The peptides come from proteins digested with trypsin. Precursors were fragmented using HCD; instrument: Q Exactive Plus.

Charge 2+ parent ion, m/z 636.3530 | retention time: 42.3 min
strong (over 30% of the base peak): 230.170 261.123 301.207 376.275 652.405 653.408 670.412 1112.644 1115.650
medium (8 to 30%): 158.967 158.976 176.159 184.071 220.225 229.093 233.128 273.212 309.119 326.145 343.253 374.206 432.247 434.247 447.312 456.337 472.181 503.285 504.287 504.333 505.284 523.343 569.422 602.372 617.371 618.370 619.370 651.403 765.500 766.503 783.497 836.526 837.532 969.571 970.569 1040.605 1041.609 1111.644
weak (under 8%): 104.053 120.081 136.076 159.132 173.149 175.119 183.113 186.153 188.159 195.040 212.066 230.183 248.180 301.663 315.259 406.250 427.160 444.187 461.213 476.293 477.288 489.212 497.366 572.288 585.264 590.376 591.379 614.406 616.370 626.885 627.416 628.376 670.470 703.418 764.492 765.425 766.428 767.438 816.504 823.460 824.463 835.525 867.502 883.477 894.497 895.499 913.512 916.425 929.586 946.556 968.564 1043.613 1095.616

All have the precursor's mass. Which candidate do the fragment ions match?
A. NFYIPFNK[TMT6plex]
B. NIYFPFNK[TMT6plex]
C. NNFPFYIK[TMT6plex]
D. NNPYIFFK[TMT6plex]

The answer is D, NNPYIFFK[TMT6plex]. Matching b and y ions: 1 for A, 1 for B, 3 for C and 9 for D.

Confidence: 0.99
Fragment assignments:
immonium F 120.081
immonium Y 136.076
b2-NH3 212.066
b2 229.093
cleaved tag 230.170
b3-NH3 309.119
b3 326.145
y1 376.275
a4 461.213
b4-NH3 472.181
b4 489.212
y2 523.343
b5-NH3 585.264
y3-H2O 652.405
y3 670.412
y4 783.497
y5 946.556
y6 1043.613